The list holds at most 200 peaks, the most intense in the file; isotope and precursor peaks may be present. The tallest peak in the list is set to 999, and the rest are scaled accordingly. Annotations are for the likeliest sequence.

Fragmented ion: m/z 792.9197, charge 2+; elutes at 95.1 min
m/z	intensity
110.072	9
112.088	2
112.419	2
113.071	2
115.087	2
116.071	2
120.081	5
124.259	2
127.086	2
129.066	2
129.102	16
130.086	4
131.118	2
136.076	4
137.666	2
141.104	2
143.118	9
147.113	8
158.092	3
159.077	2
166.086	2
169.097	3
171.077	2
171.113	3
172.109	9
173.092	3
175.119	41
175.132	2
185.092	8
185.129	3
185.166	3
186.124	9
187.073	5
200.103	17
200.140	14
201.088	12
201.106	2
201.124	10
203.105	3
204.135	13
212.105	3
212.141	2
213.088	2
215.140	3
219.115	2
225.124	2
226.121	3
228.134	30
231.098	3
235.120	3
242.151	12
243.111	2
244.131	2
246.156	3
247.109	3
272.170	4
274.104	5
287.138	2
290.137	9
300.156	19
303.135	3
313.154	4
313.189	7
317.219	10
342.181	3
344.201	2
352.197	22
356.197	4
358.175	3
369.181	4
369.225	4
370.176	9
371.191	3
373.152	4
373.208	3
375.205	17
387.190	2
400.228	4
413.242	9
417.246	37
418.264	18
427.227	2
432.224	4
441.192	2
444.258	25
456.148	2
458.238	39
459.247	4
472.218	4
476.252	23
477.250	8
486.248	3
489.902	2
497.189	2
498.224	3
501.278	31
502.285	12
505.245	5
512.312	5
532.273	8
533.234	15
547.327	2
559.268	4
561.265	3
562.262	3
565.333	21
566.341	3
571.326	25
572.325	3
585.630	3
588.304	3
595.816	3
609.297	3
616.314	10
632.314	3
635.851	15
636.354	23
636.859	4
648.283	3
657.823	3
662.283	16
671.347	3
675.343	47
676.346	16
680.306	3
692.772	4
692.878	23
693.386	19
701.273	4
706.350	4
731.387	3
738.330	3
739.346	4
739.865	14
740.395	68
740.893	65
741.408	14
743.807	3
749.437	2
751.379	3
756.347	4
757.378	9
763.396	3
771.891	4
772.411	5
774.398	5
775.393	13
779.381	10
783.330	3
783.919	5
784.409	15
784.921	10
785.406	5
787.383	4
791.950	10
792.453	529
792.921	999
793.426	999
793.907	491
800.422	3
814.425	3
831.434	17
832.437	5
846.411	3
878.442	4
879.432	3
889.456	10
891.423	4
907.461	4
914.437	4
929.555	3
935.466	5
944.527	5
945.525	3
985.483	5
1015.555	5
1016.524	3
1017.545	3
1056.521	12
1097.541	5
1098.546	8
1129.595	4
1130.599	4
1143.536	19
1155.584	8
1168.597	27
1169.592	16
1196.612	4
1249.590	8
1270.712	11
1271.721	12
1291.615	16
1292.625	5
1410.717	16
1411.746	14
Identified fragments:
175.119 y(1) +R
417.246 y(3) +LE
532.273 y(4) +D
692.878 y(12) 2+
201.088 b(2) +AE
300.156 b(3) +V
413.242 b(4) +I
512.312 b(5) +V
1168.597 b(11)
1410.717 b(13) +LE
158.092 y(1)-NH3
287.138 y(2)-NH3
914.437 y(7)-NH3
985.483 y(8)-NH3
1056.521 y(9)-NH3
1155.584 y(10)-NH3
565.333 b(6)-H2O
173.092 a(2)
783.919 prec-H2O 2+
784.409 prec-NH3 2+
792.921 prec 2+
242.151 internal VAA
112.088 imm. R-NH3
566.341 b(6)-H2O M+1
693.386 y(12) 2+ M+1
793.426 prec 2+ M+1
1169.592 b(11) M+1
Top candidate: AEVIVAANREDLER
Assignment confidence: 99%
Monoisotopic mass: 1583.8267 Da | Mass error: -1.2 ppm | Measured neutral mass: 1583.825 Da | Stretches of unproven order: A1-E2, A6-E10, L12-E13

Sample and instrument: The enzyme used for digestion was trypsin. MS instrument: Q Exactive | fragmentation: HCD.